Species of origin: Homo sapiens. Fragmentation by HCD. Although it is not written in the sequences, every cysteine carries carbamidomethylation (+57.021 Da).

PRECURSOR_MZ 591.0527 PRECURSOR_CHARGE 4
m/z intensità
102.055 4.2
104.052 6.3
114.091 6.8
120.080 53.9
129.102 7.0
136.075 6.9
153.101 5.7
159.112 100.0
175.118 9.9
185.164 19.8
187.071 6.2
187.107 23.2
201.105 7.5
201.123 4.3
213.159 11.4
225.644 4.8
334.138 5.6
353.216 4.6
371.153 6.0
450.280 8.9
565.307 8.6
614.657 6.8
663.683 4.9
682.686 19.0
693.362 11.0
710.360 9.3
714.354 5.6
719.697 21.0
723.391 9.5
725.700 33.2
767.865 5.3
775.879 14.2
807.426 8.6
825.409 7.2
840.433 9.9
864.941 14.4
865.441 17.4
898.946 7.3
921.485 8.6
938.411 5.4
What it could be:
1) SVEGFIDKNRDFLFQDFKR - almost certain
Modifications: none | Formula: C108H161N29O31 | Precursor error: -4.1 ppm | Share of listed intensity explained: 69% | Bond coverage: 11 of 18 | Organism: Homo sapiens
Peaks accounted for: 175.12 = y_1 +R, 450.28 = y_3 +FK, 225.64 = y_3(2+), 565.31 = y_4 +D, 693.36 = y_5 +Q, 840.43 = y_6 +F, 807.43 = y_12(2+), 864.94 = y_13(2+) +D, 921.49 = y_14(2+) +I, 614.66 = y_14(3+), 663.68 = y_15(3+) +F, 682.69 = y_16(3+) +G, 725.70 = y_17(3+) +E, 187.11 = b_2 +SV, 898.95 = b_15(2+), 159.11 = a_2, 187.07 = internal EG, 334.14 = internal EGF, 102.06 = imm(E), 120.08 = imm(F), 865.44 = y_13(2+)+i